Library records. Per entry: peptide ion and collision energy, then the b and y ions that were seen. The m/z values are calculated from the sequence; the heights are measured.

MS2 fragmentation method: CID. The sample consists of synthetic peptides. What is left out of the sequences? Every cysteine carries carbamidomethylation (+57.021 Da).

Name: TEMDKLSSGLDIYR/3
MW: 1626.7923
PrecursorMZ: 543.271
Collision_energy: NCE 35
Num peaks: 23
231.098 140 b2+
338.182 50 y2+
340.192 10 y5++
362.138 10 b3+
412.219 30 y7++
446.708 10 b8++
451.266 110 y3+
475.218 20 b9++
531.760 200 b10++
566.293 190 y4+
576.325 20 y10++
589.274 50 b11++
633.838 90 y11++
645.816 10 b12++
679.377 30 y5+
699.358 999 y12++
718.344 20 b6+
736.399 40 y6+
763.880 40 y13++
805.376 20 b7+
823.431 20 y7+
910.463 10 y8+
949.430 30 b9+

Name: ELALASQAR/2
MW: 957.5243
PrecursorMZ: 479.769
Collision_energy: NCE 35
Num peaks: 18
175.119 24 y1+
243.134 61 b2+
246.156 171 y2+
314.171 97 b3+
323.188 37 y6++
358.706 97 y7++
374.215 122 y3+
415.248 37 y8++
427.255 110 b4+
461.247 999 y4+
498.292 134 b5+
532.284 682 y5+
585.324 49 b6+
645.368 183 y6+
713.383 49 b7+
716.405 195 y7+
784.420 24 b8+
829.489 24 y8+

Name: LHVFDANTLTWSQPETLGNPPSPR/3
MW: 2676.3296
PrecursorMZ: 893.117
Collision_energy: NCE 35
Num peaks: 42
272.172 20 y2+
350.219 10 b3+
359.204 10 y3+
456.257 40 y4+
497.287 10 b4+
553.309 909 y5+
556.790 20 b10++
582.804 270 y11++
612.314 60 b5+
646.833 40 y12++
649.830 20 b11++
667.352 100 y6+
683.351 30 b6+
690.349 30 y13++
693.346 50 b12++
724.374 470 y7+
757.375 190 b13++
783.389 90 y14++
797.394 60 b7+
833.913 40 y15++
837.458 90 y8+
870.423 50 b15++
898.442 20 b8+
920.947 30 b16++
938.505 110 y9+
940.979 20 y17++
977.489 220 b17++
998.000 10 y18++
1006.000 70 b18++
1011.526 150 b9+
1063.021 999 b19++
1067.548 40 y10+
1111.547 40 b20++
1112.573 130 b10+
1160.074 20 b21++
1164.601 759 y11+
1203.590 120 b22++
1292.659 50 y12+
1298.653 70 b11+
1379.691 50 y13+
1385.685 40 b12+
1513.743 180 b13+

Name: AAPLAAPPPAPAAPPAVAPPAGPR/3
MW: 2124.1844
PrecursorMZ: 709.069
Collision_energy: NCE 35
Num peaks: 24
297.672 20 y6++
353.218 30 b4+
424.255 70 b5+
466.769 50 y10++
495.293 320 b6+
497.283 20 y5+
515.296 999 y11++
550.814 40 y12++
592.345 20 b7+
594.336 250 y6+
634.859 70 y14++
665.373 100 y7+
764.441 40 y8+
767.430 90 y17++
815.957 799 y18++
835.478 10 y9+
851.475 140 y19++
857.488 50 b10+
886.994 20 y20++
932.531 80 y10+
954.541 20 b11+
1025.578 20 b12+
1029.584 80 y11+
1096.615 470 b13+

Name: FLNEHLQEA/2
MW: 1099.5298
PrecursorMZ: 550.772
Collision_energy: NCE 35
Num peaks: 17
219.098 100 y2+
261.160 140 b2+
347.156 40 y3+
375.203 30 b3+
441.727 120 b7++
460.240 30 y4+
477.238 20 y8++
504.245 20 b4+
506.248 999 b8++
597.299 40 y5+
641.304 60 b5+
726.342 40 y6+
754.388 130 b6+
840.385 370 y7+
882.447 579 b7+
953.469 20 y8+
1011.489 20 b8+

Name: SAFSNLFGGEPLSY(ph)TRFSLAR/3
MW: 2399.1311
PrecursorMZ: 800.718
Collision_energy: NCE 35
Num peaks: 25
306.145 20 b3+
375.224 20 y6++
393.177 20 b4+
425.748 20 y7++
507.220 20 b5+
547.263 30 y8++
590.779 40 y9++
593.341 20 y5+
620.304 160 b6+
647.321 10 y10++
695.848 310 y11++
760.369 60 y12++
767.372 60 b7+
788.880 150 y13++
817.390 739 y14++
824.394 20 b8+
850.489 10 y7+
881.415 30 b9+
890.925 999 y15++
947.467 140 y16++
1004.488 250 y17++
1010.458 40 b10+
1048.004 360 y18++
1113.517 20 b20++
1121.538 100 y19++

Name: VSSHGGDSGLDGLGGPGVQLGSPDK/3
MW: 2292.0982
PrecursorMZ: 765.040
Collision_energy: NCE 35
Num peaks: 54
262.140 30 y2+
359.193 410 y3+
364.154 10 b8++
372.698 10 y7++
411.199 20 b4+
446.225 360 y4+
449.207 20 b10++
468.220 10 b5+
499.269 819 y10++
503.246 350 y5+
506.720 90 b11++
525.242 30 b6+
527.780 599 y11++
535.231 190 b12++
556.291 629 y12++
591.773 390 b13++
612.833 110 y13++
616.330 300 y6+
620.284 310 b14++
640.269 360 b7+
641.344 180 y14++
648.794 569 b15++
697.321 100 b16++
698.857 170 y15++
725.831 110 b17++
727.301 120 b8+
744.389 509 y7+
775.366 140 b18++
784.322 50 b9+
827.426 50 y18++
839.395 360 b19++
843.457 110 y8+
895.937 500 b20++
897.406 220 b10+
900.479 70 y9+
913.450 50 y20++
924.448 609 b21++
941.961 50 y21++
967.964 999 b22++
997.531 699 y10+
1010.490 180 y22++
1012.433 180 b11+
1016.490 30 b23++
1054.006 10 y23++
1054.553 390 y11+
1069.454 190 b12+
1074.004 150 b24++
1111.574 929 y12+
1182.539 300 b13+
1224.658 20 y13+
1239.560 220 b14+
1281.680 50 y14+
1296.582 270 b15+
1549.724 20 b18+

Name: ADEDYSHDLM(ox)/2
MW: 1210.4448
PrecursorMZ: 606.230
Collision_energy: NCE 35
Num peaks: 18
187.071 50 b2+
279.137 80 y2+
316.114 50 b3+
394.164 30 y3+
431.141 140 b4+
513.198 240 y8++
523.707 50 b9++
531.223 110 y4+
570.711 100 y9++
594.204 150 b5+
618.255 330 y5+
681.236 50 b6+
781.319 310 y6+
818.295 60 b7+
896.345 290 y7+
933.322 150 b8+
1025.388 140 y8+
1046.406 999 b9+

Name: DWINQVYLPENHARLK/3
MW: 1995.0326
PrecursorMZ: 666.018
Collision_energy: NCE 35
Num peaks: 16
302.114 190 b2+
415.198 60 b3+
416.298 10 y3+
482.770 80 y8++
529.241 20 b4+
539.312 60 y9++
620.844 290 y10++
657.299 50 b5+
670.378 20 y11++
734.407 140 y12++
756.367 40 b6+
791.428 839 y13++
847.970 999 y14++
919.431 10 b7+
964.532 20 y8+
1032.515 20 b8+

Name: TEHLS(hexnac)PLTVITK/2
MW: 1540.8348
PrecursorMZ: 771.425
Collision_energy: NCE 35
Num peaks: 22
248.160 50 y2+
361.245 90 y3+
368.156 320 b3+
460.313 70 y4+
481.241 440 b4+
531.308 20 y8++
561.361 70 y5+
587.850 60 y9++
647.848 80 b10++
656.380 999 y10++
674.445 20 y6+
698.372 60 b11++
720.901 50 y11++
868.405 10 b6+
981.489 30 b7+
1061.609 210 y8+
1082.536 10 b8+
1174.693 170 y9+
1181.605 30 b9+
1294.689 70 b10+
1311.752 30 y10+
1395.737 30 b11+